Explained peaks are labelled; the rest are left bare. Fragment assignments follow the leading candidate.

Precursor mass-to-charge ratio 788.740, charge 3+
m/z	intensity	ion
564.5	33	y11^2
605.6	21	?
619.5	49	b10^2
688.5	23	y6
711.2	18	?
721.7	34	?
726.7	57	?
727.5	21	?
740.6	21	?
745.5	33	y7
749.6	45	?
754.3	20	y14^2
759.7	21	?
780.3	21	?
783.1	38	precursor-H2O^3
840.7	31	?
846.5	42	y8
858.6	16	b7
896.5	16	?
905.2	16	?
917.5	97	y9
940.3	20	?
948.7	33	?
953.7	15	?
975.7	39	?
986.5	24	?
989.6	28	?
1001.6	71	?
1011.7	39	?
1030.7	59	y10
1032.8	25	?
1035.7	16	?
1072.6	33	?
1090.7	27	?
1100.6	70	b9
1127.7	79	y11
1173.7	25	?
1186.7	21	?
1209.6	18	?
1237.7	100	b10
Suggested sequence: (cam)-SDVLTERLEHPIATGNWVGGR
Confidence: very low
Runners-up: SDVLTE(cam)RLEHPIATGNWVGGR, very low; SDVLTERLE(cam)HPIATGNWVGGR, very low; SD(cam)VLTERLEHPIATGNWVGGR, very low
The doubt is over which residue is modified.

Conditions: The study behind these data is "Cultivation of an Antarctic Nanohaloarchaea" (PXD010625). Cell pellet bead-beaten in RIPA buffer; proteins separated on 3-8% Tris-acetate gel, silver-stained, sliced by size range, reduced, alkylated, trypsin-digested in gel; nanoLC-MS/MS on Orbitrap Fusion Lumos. Sample details: run type: fraction series; organism: Candidatus Nanohaloarchaeum antarcticus with Halorubrum lacusprofundi (enrichment co-culture); material: cells (whole cell protein extract); extract: SDS-PAGE gel slice, in-gel trypsin digest; fraction: gel slice 52-95 kDa. Protein cleavage by trypsin. Instrument used: Orbitrap Fusion Lumos. The fragment scans are low resolution (about ±0.5 m/z).